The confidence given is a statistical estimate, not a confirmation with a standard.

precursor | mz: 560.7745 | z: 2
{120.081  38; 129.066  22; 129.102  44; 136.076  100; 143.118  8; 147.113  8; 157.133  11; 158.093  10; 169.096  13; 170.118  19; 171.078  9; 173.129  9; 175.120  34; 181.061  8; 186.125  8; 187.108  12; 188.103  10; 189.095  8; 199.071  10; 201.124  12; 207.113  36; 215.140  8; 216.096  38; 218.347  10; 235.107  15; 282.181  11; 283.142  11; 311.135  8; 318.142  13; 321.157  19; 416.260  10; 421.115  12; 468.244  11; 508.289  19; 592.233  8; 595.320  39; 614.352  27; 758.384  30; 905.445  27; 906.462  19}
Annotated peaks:
y1 +R: 175.120
y4 +GIY: 508.289
y5 +S: 595.320
y6 +Y: 758.384
y7 +F: 905.445
b2 +TN: 216.096
y1-NH3: 158.093
y2-NH3: 321.157
b2-NH3: 199.071
a2: 188.103
immonium F: 120.081
immonium Y: 136.076
Top candidate: TNFYSGIYR (confidence 99%)
Modifications: none
Theoretical neutral mass: 1119.5349 Da
Bonds covered: 5 of 8
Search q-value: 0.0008
Termini: one end was not made by the enzyme
Stretches of unproven order: T1-N2, G6-Y8

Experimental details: The proteins underwent trypsin digestion. The mass spectrometer used for acquisition was Q Exactive HF.